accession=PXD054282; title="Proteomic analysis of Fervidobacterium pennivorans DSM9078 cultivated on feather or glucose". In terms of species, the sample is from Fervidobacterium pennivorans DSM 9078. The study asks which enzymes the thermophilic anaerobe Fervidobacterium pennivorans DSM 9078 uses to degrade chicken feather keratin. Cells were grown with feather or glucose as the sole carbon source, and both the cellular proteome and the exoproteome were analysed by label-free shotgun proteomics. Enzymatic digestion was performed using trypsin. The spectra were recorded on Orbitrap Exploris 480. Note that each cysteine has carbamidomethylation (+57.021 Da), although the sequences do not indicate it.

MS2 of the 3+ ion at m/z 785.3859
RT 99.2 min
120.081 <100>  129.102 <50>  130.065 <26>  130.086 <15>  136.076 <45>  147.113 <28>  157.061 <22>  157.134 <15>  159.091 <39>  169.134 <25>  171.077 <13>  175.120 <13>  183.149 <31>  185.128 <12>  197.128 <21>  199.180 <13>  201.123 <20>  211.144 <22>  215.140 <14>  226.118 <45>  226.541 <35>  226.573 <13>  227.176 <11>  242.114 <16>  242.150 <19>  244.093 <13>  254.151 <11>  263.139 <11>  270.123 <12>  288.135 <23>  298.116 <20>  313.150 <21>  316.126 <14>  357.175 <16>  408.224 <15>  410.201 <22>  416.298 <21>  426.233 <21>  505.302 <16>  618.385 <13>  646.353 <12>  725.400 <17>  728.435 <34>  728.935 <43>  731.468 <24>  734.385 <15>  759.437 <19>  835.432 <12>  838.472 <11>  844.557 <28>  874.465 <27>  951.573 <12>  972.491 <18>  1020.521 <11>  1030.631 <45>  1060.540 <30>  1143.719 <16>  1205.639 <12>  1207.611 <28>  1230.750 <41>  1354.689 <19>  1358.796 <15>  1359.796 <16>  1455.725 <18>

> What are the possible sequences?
{"EWVQDLQTFFWDIDDIRK": "99%"}

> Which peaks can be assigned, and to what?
{"147.11": "y1", "416.30": "y3", "646.35": "y5", "759.44": "y6", "874.47": "y7", "1060.54": "y8", "1207.61": "y9", "1354.69": "y10", "1455.73": "y11", "316.13": "b2", "129.10": "y1-18", "130.09": "y1-17", "298.12": "b2-18", "288.14": "a2", "357.18": "internal QDL", "120.08": "imm F", "159.09": "imm W"}